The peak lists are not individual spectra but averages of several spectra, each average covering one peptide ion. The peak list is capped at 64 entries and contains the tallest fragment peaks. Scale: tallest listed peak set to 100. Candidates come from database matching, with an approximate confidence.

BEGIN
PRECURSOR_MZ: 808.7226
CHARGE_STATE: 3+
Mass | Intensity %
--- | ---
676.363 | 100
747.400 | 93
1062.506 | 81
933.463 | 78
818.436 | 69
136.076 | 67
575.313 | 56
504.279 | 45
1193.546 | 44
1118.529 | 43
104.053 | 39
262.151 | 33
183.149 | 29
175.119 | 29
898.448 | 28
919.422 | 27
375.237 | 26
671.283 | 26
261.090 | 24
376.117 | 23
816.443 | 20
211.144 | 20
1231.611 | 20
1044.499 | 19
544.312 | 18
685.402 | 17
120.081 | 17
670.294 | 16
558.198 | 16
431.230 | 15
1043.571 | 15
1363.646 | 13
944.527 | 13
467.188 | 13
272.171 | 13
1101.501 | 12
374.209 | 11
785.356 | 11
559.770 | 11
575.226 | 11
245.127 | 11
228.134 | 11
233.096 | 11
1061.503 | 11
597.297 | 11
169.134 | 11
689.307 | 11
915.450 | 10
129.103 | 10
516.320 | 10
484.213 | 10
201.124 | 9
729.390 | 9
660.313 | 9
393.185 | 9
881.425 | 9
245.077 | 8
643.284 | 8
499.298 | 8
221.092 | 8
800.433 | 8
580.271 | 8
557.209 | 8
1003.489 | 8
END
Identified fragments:
  175.119 y1
  262.151 y2
  375.237 y3
  504.279 y4
  575.313 y5
  676.363 y6
  747.400 y7
  374.209 y7 2+
  818.436 y8
  933.463 y9
  1062.506 y10
  1193.546 y11
  1363.646 y13
  201.124 b2
  785.356 b8
  898.448 b9
  1061.503 b10
  1118.529 b11
  1231.611 b12
  245.127 y2-NH3
  729.390 y7-H2O
  800.433 y8-H2O
  915.450 y9-H2O
  670.294 b7-H2O
  671.283 b7-NH3
  881.425 b9-NH3
  1101.501 b11-NH3
  183.149 internal PI-CO
  211.144 internal PI
  221.092 internal YG
  233.096 internal ME-CO
  245.077 internal ED
  261.090 internal ME
  376.117 internal MED
  431.230 internal PIYG
  544.312 internal PIYGL
  104.053 immonium M
  136.076 immonium Y
Assignment: ISGNGC[Carbamidomethyl]VPIYGLMEDAATAEISR 99%
Mods: carbamidomethylation on C6 | Formula: C102H166N28O36S2 | Intensity explained: 78% | Cleavages seen: 16 of 22 | Protein: Malate synthase A (aceB, P08997) | Protein positions: 433-455 | Taxon: Escherichia coli | Order taken from the database: I1-S2, G3-P8

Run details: Taxon: Escherichia coli. Ions fragmented via HCD.